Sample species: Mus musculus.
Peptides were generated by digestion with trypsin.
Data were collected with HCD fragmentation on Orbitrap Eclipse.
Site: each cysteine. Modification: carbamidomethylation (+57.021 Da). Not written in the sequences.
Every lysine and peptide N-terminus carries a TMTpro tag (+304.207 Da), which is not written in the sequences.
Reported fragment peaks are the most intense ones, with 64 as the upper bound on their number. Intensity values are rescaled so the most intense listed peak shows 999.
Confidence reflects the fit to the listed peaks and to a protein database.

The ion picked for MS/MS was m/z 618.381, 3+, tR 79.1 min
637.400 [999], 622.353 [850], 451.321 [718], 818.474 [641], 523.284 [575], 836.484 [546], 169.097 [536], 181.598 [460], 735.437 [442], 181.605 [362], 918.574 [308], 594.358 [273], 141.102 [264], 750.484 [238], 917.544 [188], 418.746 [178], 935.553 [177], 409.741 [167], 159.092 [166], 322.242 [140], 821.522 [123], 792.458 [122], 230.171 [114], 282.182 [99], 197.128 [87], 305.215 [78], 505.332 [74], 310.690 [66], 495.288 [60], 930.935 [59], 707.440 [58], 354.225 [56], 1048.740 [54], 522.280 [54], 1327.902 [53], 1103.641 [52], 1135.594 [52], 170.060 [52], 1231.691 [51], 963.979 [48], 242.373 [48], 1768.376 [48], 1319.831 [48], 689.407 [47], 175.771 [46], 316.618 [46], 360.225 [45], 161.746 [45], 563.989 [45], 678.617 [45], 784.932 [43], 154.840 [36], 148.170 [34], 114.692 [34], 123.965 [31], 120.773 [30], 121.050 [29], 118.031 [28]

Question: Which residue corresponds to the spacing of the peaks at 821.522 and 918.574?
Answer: Observed 97.052, residue mass 97.053, matched to proline (P).

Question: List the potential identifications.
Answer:
#1 W(+31.99)VITVPAIWK	0.90

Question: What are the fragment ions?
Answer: 637.400: y2, 622.353: b2, 451.321: y1, 818.474: b4-H2O, 523.284: b1, 836.484: b4, 169.097: internal-PA, 735.437: b3, 918.574: y5, 594.358: a2, 141.102: internal-PA-CO, 750.484: y3, 917.544: b5-H2O, 935.553: b5, 159.092: Imm-W, 821.522: y4, 282.182: internal-PAI, 197.128: internal-VP, 305.215: whole tag, 310.690: y2-NH3 2+, 495.288: a1, 707.440: a3, 1103.641: b7

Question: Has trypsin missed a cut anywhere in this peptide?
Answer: Zero.

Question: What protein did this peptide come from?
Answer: Heat shock 70 kDa protein 12A (Hspa12a, Q8K0U4), residues 199 to 208; the same sequence is also encoded elsewhere (other genes: 1).